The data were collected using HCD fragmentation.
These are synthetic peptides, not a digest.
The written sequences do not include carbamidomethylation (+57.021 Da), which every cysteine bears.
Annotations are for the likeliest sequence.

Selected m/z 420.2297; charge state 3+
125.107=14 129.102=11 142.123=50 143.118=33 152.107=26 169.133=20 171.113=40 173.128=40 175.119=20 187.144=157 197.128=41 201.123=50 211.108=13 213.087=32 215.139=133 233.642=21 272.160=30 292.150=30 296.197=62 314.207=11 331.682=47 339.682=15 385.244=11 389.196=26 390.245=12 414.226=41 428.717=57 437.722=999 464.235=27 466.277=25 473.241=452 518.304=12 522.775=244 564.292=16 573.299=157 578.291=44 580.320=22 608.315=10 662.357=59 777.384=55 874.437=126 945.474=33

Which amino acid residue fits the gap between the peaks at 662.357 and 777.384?
The distance between the peaks is 115.027, which fits the residue mass of aspartate (D), 115.027.

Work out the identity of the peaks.
175.12 → y1
390.25 → y3
518.30 → y4
662.36 → y6
331.68 → y6^2
777.38 → y7
389.20 → y7^2
874.44 → y8
437.72 → y8^2
945.47 → y9
473.24 → y9^2
522.78 → y10^2
573.30 → y11^2
215.14 → b2
314.21 → b3
385.24 → b4
428.72 → y8-18^2
464.24 → y9-18^2
564.29 → y11-18^2
197.13 → b2-18
296.20 → b3-18
187.14 → a2
414.23 → precursor-18^3
143.12 → VA-28 internal
171.11 → VA internal
173.13 → TV-28 internal
201.12 → TV internal
213.09 → PD internal
272.16 → TVA internal

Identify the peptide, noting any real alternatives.
LTVAPDGSQSKR (0.99)

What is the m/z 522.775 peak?
m/z 522.775, ion y10^2, the last 10 residues (VAPDGSQSKR), charge 2+.

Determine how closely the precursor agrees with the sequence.
The calculated m/z comes out at 420.2298, for an error of -0.4 ppm.